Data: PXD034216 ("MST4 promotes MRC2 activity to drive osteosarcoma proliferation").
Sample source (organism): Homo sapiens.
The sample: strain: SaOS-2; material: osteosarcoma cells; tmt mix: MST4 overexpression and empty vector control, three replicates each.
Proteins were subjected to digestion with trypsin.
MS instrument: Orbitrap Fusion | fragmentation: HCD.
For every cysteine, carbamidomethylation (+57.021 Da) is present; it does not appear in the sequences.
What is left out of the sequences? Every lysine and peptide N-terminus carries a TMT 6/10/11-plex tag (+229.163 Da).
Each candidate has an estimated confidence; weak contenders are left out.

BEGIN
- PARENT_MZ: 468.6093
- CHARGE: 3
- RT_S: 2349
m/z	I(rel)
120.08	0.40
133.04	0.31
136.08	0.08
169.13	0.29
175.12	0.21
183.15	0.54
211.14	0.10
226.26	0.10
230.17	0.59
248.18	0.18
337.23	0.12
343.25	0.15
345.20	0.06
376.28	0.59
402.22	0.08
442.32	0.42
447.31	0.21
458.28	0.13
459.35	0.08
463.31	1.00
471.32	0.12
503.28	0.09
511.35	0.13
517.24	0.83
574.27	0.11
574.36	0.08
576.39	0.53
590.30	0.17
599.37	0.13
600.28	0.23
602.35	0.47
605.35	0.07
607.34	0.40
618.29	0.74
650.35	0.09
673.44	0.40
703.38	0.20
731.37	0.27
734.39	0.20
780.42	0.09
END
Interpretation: N[Deamidated]GDTLPLSK
ID confidence: firm, 99%
Formula: C56[13C]8H108N12[15N]2O20
Precursor mass error: -0.9 ppm
Bond coverage: 8 of 8
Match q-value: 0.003
Observed mass: 1402.806 Da
Peak labels: 183.15 LP-CO internal, 211.14 LP internal, 230.17 whole tag, 337.23 y_4²⁺, 345.20 b_1, 376.28 y_1, 402.22 b_2, 463.31 y_2, 517.24 b_3, 576.39 y_3, 590.30 a_4, 600.28 b_4-H2O, 618.29 b_4, 673.44 y_4, 703.38 a_5, 731.37 b_5